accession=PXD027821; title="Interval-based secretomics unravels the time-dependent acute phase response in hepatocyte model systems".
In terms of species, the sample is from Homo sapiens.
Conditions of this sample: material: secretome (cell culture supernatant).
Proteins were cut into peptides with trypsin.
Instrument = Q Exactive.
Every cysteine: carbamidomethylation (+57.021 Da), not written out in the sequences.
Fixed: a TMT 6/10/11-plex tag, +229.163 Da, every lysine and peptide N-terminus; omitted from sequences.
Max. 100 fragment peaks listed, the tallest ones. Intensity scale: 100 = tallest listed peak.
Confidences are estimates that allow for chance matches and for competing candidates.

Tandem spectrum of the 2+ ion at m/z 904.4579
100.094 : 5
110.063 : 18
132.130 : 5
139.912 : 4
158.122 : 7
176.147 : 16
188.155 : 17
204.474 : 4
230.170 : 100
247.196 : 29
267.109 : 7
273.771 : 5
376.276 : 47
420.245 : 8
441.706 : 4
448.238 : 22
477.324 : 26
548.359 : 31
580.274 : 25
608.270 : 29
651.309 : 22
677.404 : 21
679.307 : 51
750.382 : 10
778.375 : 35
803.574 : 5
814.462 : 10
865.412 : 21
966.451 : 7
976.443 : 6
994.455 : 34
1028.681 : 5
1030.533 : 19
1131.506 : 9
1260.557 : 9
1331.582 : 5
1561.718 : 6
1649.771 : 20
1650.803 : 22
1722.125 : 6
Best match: W[Dioxidation]CAVSEHEATK - probable
PTMs: dioxidation on W1
Molecular formula: C72[13C]8H124N18[15N]2O25S
Monoisotopic mass: 1806.8976 Da
Share of listed intensity explained: 76%
Bond coverage: 10 of 10
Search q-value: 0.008
Species: Homo sapiens
Measured neutral mass: 1806.901 Da
Residues the ladder does not order: none
Annotated peaks:
tag ion 230.17
b3 679.31
y1 376.28
b4 778.38
b6 994.46
y3 548.36
b2 608.27
y2 477.32
a2 580.27
a3 651.31
b1 448.24
b5 865.41
y4 677.40
y7 1030.53
a4 750.38
y5 814.46
b7 1131.51
b8 1260.56
a1 420.25
a6 966.45
int(EH) 267.11
b6-H2O 976.44
b9 1331.58